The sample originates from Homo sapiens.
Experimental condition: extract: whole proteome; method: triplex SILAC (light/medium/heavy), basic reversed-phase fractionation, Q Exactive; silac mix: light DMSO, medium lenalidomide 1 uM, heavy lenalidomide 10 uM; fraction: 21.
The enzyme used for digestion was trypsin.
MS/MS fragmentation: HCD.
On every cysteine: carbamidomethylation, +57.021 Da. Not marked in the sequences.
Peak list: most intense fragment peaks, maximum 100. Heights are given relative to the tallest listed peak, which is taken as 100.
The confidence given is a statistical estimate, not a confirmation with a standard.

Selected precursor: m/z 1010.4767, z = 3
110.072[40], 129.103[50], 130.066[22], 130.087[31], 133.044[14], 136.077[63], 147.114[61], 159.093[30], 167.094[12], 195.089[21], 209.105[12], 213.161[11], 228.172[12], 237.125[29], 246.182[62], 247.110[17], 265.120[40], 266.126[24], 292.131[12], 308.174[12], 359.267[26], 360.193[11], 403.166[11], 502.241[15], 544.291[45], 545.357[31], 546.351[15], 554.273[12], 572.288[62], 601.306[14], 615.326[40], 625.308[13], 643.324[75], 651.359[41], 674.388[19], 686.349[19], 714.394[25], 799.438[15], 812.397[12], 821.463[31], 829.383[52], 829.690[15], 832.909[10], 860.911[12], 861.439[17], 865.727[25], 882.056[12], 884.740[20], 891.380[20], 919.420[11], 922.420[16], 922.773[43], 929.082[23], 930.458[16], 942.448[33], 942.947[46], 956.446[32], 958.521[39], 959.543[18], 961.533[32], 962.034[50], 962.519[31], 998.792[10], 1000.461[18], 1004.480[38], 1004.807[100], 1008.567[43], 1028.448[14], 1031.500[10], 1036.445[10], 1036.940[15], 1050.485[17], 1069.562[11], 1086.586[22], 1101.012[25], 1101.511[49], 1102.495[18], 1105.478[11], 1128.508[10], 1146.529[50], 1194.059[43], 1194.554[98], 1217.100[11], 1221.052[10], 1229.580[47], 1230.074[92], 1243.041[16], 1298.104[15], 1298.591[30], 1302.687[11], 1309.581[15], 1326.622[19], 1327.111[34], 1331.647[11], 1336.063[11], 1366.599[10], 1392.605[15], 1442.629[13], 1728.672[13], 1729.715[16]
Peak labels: Imm-H = 110.072 | y_1-H2O = 129.103 | y_1-NH3 = 130.087 | Imm-C(cam) = 133.044 | Imm-Y = 136.077 | y_1 = 147.114 | Imm-W = 159.093 | internal-GH-CO = 167.094 | internal-GH = 195.089 | internal-HA = 209.105 | internal-LV = 213.161 | y_2-H2O = 228.172 | a_2 = 237.125 | y_2 = 246.182 | b_2-H2O = 247.110 | b_2 = 265.120 | internal-QH = 266.126 | internal-IGH = 308.174 | y_3 = 359.267 | b_3-H2O = 360.193 | a_5 = 544.291 | y_4 = 545.357 | b_5-H2O = 554.273 | b_5 = 572.288 | a_6 = 615.326 | b_6-H2O = 625.308 | b_6 = 643.324 | y_10 2+ = 651.359 | y_5 = 674.388 | y_6 = 821.463 | y_14 2+ = 860.911 | y_22 3+ = 884.740 | b_8 = 930.458 | y_15 2+ = 942.448 | y_15 2+ isotope = 942.947 | y_7 = 958.521 | prec-H2O 3+ = 1004.480 | prec-NH3 3+ = 1004.807 | b_9 = 1031.500 | b_18 2+ = 1036.445 | b_18 2+ isotope = 1036.940 | y_17 2+ = 1050.485 | y_8-NH3 = 1069.562 | y_8 = 1086.586 | y_18 2+ = 1101.012 | y_18 2+ isotope = 1101.511 | b_10-H2O = 1128.508 | b_10 = 1146.529 | y_19 2+ = 1194.059 | y_19 2+ isotope = 1194.554 | y_20-NH3 2+ = 1221.052 | y_20 2+ = 1229.580 | y_20 2+ isotope = 1230.074 | b_21 2+ = 1243.041 | y_21 2+ = 1298.104 | b_11 = 1309.581 | y_22 2+ = 1326.622 | b_22 2+ = 1336.063 | b_12 = 1366.599 | b_23 2+ = 1392.605 | b_15 = 1728.672
Ranking:
1) YTIGHAWTTDYGCSDSKQHFEWLVK (confidence 0.99)
Chemical formula: C138H193N35O41S | Calculated monoisotopic mass: 3028.3814 Da | Precursor error: +8.9 ppm | Explained intensity: 70% | Bond coverage: 20 of 24 | Protein's organism: Homo sapiens | Neutral mass: 3028.408 Da